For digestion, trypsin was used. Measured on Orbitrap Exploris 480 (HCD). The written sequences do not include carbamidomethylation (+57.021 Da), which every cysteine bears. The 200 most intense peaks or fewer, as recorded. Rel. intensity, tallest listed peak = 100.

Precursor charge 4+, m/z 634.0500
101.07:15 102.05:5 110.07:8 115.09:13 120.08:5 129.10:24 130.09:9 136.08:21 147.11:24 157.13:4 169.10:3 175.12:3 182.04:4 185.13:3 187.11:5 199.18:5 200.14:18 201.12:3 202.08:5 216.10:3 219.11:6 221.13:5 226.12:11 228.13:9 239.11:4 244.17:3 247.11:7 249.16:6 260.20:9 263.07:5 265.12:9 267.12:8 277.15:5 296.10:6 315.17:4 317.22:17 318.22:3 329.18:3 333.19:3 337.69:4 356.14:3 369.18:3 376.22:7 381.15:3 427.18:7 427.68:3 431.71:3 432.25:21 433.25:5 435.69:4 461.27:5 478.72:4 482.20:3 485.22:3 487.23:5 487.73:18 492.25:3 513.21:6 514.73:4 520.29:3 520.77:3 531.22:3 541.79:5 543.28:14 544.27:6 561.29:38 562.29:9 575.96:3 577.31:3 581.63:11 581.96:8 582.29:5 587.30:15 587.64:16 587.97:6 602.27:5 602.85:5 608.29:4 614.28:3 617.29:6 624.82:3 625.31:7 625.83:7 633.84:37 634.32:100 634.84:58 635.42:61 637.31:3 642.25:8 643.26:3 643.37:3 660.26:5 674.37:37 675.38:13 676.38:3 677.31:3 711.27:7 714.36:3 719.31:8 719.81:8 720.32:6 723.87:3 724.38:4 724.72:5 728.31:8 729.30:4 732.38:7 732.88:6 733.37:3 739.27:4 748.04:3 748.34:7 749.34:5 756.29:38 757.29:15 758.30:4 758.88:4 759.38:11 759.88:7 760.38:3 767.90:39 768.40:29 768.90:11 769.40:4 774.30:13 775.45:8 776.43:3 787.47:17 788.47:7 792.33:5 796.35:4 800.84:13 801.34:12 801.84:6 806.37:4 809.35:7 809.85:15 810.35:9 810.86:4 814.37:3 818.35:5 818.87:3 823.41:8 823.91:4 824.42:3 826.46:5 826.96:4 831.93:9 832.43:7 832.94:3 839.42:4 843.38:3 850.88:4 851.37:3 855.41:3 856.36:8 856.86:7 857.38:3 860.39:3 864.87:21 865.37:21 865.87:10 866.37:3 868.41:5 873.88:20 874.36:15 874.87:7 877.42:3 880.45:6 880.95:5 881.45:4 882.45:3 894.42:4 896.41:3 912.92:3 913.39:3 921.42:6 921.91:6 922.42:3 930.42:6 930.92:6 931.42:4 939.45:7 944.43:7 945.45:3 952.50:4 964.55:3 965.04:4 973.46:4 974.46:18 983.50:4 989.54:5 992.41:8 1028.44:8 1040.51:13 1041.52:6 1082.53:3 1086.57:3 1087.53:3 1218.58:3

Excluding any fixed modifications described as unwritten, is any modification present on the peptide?
Reportable modification: yes; deamidation on N18.

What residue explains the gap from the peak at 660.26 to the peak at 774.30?
Observed 114.04, residue mass 114.04, matched to asparagine (N).

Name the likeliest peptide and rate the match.
EYTHENPQANRDYQLIEN[Deamidated]GIK
Confidence: 0.99

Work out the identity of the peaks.
101.07 [Q immonium], 102.05 [a(1)], 110.07 [H immonium], 129.10 [y(1)-H2O], 130.09 [y(1)-NH3], 136.08 [Y immonium], 147.11 [y(1)], 226.12 [PQ internal], 239.11 [TH internal], 260.20 [y(2)], 265.12 [a(2)], 317.22 [y(3)], 318.22 [y(3) M+1], 337.69 [y(6)++], 381.15 [HEN internal], 427.18 [b(7)-H2O++], 427.68 [b(7)-H2O++ M+1], 432.25 [y(4)], 433.25 [y(4) M+1], 513.21 [b(4)-H2O], 531.22 [b(4)], 543.28 [y(5)-H2O], 561.29 [y(5)], 562.29 [y(5) M+1], 587.30 [y(15)+++], 587.64 [y(15)+++ M+1], 587.97 [y(15)+++ M+2], 625.31 [y(16)+++], 642.25 [b(5)-H2O], 660.26 [b(5)], 674.37 [y(6)], 675.38 [y(6) M+1], 676.38 [y(6) M+2], 719.31 [b(12)-H2O++], 719.81 [b(12)-H2O++ M+1], 723.87 [y(12)-NH3++], 728.31 [b(12)++], 732.38 [y(12)++], 732.88 [y(12)++ M+1], 733.37 [y(12)++ M+2], 756.29 [b(6)-H2O], 758.88 [y(13)-H2O++], 759.38 [y(13)-NH3++], 759.88 [y(13)-NH3++ M+1], 760.38 [y(13)-NH3++ M+2], 767.90 [y(13)++], 768.40 [y(13)++ M+1], 768.90 [y(13)++ M+2], 769.40 [y(13)++ M+3], 774.30 [b(6)], 800.84 [b(13)-H2O++], 801.34 [b(13)-H2O++ M+1], 801.84 [b(13)-H2O++ M+2], 809.85 [b(13)++], 810.35 [b(13)++ M+1], 823.41 [y(14)-NH3++], 823.91 [y(14)-NH3++ M+1], 824.42 [y(14)-NH3++ M+2], 831.93 [y(14)++], 832.43 [y(14)++ M+1], 864.87 [b(14)-H2O++], 865.37 [b(14)-H2O++ M+1], 865.87 [b(14)-H2O++ M+2], 866.37 [b(14)-H2O++ M+3], 873.88 [b(14)++], 880.45 [y(15)++], 880.95 [y(15)++ M+1], 881.45 [y(15)++ M+2], 921.42 [b(15)-H2O++], 921.91 [b(15)-H2O++ M+1], 922.42 [b(15)-H2O++ M+2], 930.42 [b(15)++], 930.92 [b(15)++ M+1]

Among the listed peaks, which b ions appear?
b4, b5, b6, b12, b13, b14 and b15.